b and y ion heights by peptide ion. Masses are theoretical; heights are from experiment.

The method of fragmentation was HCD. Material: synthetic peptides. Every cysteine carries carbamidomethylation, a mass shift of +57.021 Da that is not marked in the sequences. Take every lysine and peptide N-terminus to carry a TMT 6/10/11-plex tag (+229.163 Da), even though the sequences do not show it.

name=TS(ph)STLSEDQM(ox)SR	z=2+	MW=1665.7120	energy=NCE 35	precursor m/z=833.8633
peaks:
1) 175.119=88% y1
2) 262.151=53% y2
3) 331.218=94% b1
4) 498.216=28% b2
5) 537.245=100% y4
6) 585.248=10% b3
7) 652.272=15% y5
8) 799.380=10% b5
9) 1130.482=25% b8
$$$$

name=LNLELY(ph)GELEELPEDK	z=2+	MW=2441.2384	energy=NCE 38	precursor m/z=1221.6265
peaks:
1) 343.254=25% b1
2) 376.276=84% y1
3) 457.297=44% b2
4) 491.303=17% y2
5) 570.381=22% b3
6) 620.345=4% y3
7) 699.424=54% b4
8) 717.398=100% y4
9) 812.508=26% b5
10) 830.482=21% y5
11) 959.525=11% y6
12) 1055.538=13% b6
13) 1088.567=6% y7
14) 1112.559=3% b7
15) 1201.651=7% y8
16) 1241.602=11% b8
17) 1354.686=5% b9
18) 1387.715=6% y10
19) 1483.728=8% b10
20) 1612.771=8% b11
21) 1725.855=5% b12
$$$$

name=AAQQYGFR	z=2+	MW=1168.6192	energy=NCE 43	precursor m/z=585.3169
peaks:
1) 175.119=100% y1
2) 301.207=58% b1
3) 322.187=8% y2
4) 372.244=68% b2
5) 379.209=16% y3
6) 435.217=1% y7++
7) 500.303=84% b3
8) 542.272=16% y4
9) 628.362=70% b4
10) 670.331=9% y5
11) 791.425=15% b5
12) 798.389=7% y6
13) 848.446=19% b6
14) 869.426=20% y7
$$$$

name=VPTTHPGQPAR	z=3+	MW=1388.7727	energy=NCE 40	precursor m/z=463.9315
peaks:
1) 172.108=4% y3++
2) 175.119=22% y1
3) 246.156=2% y2
4) 313.174=12% y6++
5) 329.239=91% b1
6) 343.209=27% y3
7) 381.704=1% y7++
8) 383.226=2% b5++
9) 426.291=3% b2
10) 460.264=1% b7++
11) 471.267=7% y4
12) 524.293=3% b8++
13) 527.339=20% b3
14) 528.289=37% y5
15) 625.342=100% y6
16) 628.387=31% b4
17) 762.401=3% y7
18) 765.446=4% b5
19) 863.448=1% y8
$$$$

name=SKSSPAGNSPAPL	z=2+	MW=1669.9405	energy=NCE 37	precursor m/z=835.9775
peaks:
1) 229.155=100% y2
2) 300.192=4% y3
3) 317.202=1% b1
4) 397.245=6% y4
5) 484.277=2% y5
6) 508.811=8% b6++
7) 537.321=8% b7++
8) 594.343=40% b8++
9) 637.859=74% b9++
10) 674.460=5% b2
11) 677.880=6% y12++
12) 686.385=7% b10++
13) 721.904=40% b11++
14) 761.492=6% b3
15) 848.524=10% b4
16) 1016.614=4% b6
17) 1073.635=4% b7
18) 1187.678=12% b8
19) 1274.710=10% b9
20) 1442.800=4% b11
$$$$